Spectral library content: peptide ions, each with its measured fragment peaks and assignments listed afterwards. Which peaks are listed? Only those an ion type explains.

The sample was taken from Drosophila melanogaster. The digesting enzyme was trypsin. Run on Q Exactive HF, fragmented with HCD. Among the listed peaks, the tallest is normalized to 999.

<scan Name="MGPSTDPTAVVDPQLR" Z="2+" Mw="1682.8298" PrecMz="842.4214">
<moz>127.087 155.082 157.097 167.080 175.119 185.092 224.103 226.119 242.112 242.149 286.120 355.143 369.213 401.166 496.287 513.314 548.314 571.218 583.306 589.232 628.339 727.415 748.388 826.488 897.507 998.557 1078.597 1095.618 1210.633 1311.689 1398.712</moz>
<rel_int>18 61 24 18 135 77 23 21 22 18 66 19 28 249 18 999 29 32 25 97 80 125 68 133 74 59 18 822 138 81 35</rel_int>
<label>"internal-GP-CO" "internal-GP" "internal-PS-CO" "internal-PS-H2O" "y1" "internal-PS" "internal-GPS-H2O" "internal-PQ" "internal-GPS" "internal-QL" "b3" "b4-H2O" "internal-PTAV" "internal-PSTD" "y4-NH3" "y4" "y10²⁺" "b6-H2O" "internal-PTAVVD" "b6" "y5" "y6" "y14²⁺" "y7" "y8" "y9" "y10-NH3" "y10" "y11" "y12" "y13"</label>
</scan>
P(correct): 0.99

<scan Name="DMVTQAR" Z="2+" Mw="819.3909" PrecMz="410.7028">
<moz>72.082 74.061 84.045 88.040 104.054 175.119 219.080 246.158 247.074 374.216 475.263 574.332</moz>
<rel_int>423 45 122 47 56 228 999 31 376 119 758 537</rel_int>
<label>"Imm-V" "Imm-T" "Imm-Q-NH3" "a1" "Imm-M" "y1" "a2" "y2" "b2" "y3" "y4" "y5"</label>
</scan>
P(correct): 0.90

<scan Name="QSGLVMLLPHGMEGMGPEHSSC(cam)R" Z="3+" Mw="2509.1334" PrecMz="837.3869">
<moz>175.120 198.088 216.099 235.119 248.070 273.118 369.182 468.247 509.211 646.276 786.307 826.326 834.836 872.360 891.375 929.378 947.914 1013.443 1062.977 1117.451 1246.478 1434.555 1571.634 1668.655</moz>
<rel_int>98 174 191 376 133 144 320 204 130 142 374 132 999 147 180 176 115 371 172 158 133 608 116 431</rel_int>
<label>"y1" "b2-H2O" "b2" "internal-PH" "internal-SC(cam)" "b3" "b4-NH3" "b5-NH3" "y4" "y5" "y14²⁺" "y15-NH3²⁺" "y15²⁺" "y7" "y16²⁺" "y8" "y17²⁺" "y18²⁺" "y19²⁺" "y10" "y11" "y13" "y14" "y15"</label>
</scan>
P(correct): 0.99

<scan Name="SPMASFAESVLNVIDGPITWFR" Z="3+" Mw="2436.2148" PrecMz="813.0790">
<moz>175.119 228.134 322.188 387.168 609.319 803.331 819.451 821.351 876.475 890.372 908.385 989.437 991.499 1104.585 1203.640 1300.668 1317.707</moz>
<rel_int>59 114 77 82 204 60 340 74 999 282 112 302 926 582 89 65 73</rel_int>
<label>"y1" "internal-LN" "y2" "b4" "y4" "b8-H2O" "y6" "b8" "y7" "b9-H2O" "b9" "b10-H2O" "y8" "y9" "y10" "y11-NH3" "y11"</label>
</scan>
P(correct): 0.99

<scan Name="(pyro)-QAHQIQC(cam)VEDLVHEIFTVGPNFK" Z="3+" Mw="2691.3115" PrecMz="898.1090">
<moz>260.109 267.109 292.139 294.184 320.135 337.163 448.194 505.273 533.285 545.271 561.279 562.296 644.837 661.362 689.338 762.409 808.437 835.881 849.374 892.427 909.483 1002.489 1007.473 1022.567 1058.014 1077.471 1151.612 1192.508 1288.670 1305.577 1404.640</moz>
<rel_int>60 127 108 65 401 258 999 143 115 81 378 591 261 118 240 123 68 262 76 237 331 84 121 317 139 135 245 333 419 110 146</rel_int>
<label>"internal-C(cam)V" "internal-HE" "a3" "y2" "b3" "internal-AHQ" "b4" "y4" "a5" "y5-NH3" "b5" "y5" "y11²⁺" "y6" "b6" "y7" "y14²⁺" "b14²⁺" "b7" "b15²⁺" "y8" "y17²⁺" "b17-H2O²⁺" "y9" "y18-NH3²⁺" "b9" "y10" "b10" "y11" "b11" "b12"</label>
</scan>
P(correct): 0.99

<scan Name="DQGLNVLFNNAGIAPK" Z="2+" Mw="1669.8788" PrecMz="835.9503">
<moz>120.081 129.103 130.087 147.112 171.114 226.154 228.134 244.092 244.165 301.114 315.204 485.310 500.244 511.217 528.242 627.308 931.501 1044.588 1143.648 1257.698</moz>
<rel_int>101 146 64 137 60 69 128 748 500 999 464 114 110 95 70 138 748 889 235 552</rel_int>
<label>"Imm-F" "y1-H2O" "y1-NH3" "y1" "internal-GL" "y2-H2O" "internal-LN" "b2" "y2" "b3" "y3" "y5" "a5" "b5-NH3" "b5" "b6" "y9" "y10" "y11" "y12"</label>
</scan>
P(correct): 0.99